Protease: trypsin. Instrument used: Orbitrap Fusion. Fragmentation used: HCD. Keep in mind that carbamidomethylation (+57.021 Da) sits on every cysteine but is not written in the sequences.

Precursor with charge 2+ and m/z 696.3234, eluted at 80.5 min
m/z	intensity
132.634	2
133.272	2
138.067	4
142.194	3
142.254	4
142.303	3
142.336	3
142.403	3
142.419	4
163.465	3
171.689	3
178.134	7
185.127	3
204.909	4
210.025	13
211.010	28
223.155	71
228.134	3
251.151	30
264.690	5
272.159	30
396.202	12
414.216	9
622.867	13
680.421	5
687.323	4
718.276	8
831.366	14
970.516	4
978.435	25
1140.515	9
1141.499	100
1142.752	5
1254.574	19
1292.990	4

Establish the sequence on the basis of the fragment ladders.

The neutral mass of the precursor (m/z 696.3234, 2+) is 1390.632 Da.

y ladder, starting at 19.018 for water plus a proton, read from the C-terminus:
y1 185.127: +166.109 = R(+10.01)
y2 272.159: +87.032 = S
y? 718.276: +446.117 = unidentified residues
y? 831.366: +113.090 = L/I
y? 978.435: +147.069 = F
y? 1141.499: +163.064 = Y
y? 1254.574: +113.075 = L/I
From the last y ion up to MH+: 137.07 = H

The b ladder begins at 1.007 (a proton) and is read from the N-terminus:
b2 251.151: +250.144 = possibly H + L/I (order not shown)
b3 414.216: +163.065 = Y

Reading, N- to C-terminus: HLYFL(446.117 Da)SR[+10.0083] (unresolved stretches are given as masses). Any L could be I.

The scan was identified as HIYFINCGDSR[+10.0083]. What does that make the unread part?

NC[+57.0215]GD weighs 446.122, for the gap of 446.117.
Its calculated mass is 1390.633 Da, and the precursor gives 1390.632.

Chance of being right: 99%
Assigned peaks: y1 at 185.127; a2 at 223.155; IN internal at 228.134; b2 at 251.151; y2 at 272.159; b3-H2O at 396.202; b3 at 414.216; prec-H2O²⁺ at 687.323; y6 at 718.276; y7 at 831.366; y8 at 978.435; y9 at 1141.499; y10 at 1254.574